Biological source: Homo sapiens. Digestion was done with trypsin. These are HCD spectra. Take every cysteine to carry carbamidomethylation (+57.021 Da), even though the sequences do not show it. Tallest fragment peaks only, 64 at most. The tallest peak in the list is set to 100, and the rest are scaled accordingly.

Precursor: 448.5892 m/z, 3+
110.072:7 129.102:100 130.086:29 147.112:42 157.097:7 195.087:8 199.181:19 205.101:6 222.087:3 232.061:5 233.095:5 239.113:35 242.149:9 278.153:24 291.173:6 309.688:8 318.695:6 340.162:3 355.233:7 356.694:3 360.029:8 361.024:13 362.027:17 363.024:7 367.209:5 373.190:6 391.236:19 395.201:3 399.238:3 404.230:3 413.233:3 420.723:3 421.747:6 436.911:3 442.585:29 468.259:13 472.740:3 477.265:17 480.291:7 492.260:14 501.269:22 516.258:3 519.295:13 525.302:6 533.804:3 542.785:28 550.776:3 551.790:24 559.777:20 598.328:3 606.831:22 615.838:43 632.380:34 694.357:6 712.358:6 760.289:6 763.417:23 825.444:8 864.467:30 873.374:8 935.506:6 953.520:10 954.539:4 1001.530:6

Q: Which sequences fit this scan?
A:
1) LKTHTMLQLMK (prob. 0.99)

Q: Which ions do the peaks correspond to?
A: y1-18 129.102; y10(2+) 615.838; y1 147.112; int. TH 239.113; y5 632.380; y7 864.467; y1-17 130.086; p-18(3+) 442.585; y9-18(2+) 542.785; y9(2+) 551.790; y2 278.153; y6 763.417; y8(2+) 501.269; y10-18(2+) 606.831; y3 391.236; b8(2+) 477.265; y8-18(2+) 492.260; b8-18(2+) 468.259; y4 519.295; b8 953.520; int. LQ 242.149; b4 480.291; imm(H) 110.072; int. LQL 355.233; y8 1001.530; int. TM-28 205.101; int. MLQ 373.190; b5(2+) 291.173; b8-18 935.506; int. TM 233.095; int. KTH 367.209; b9(2+) 533.804; b7(2+) 413.233; int. THT 340.162; b6(2+) 356.694; b7-18(2+) 404.230

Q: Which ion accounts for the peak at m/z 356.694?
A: Ion b6(2+) is the peak at m/z 356.694: the first 6 residues (LKTHTM), charge 2+.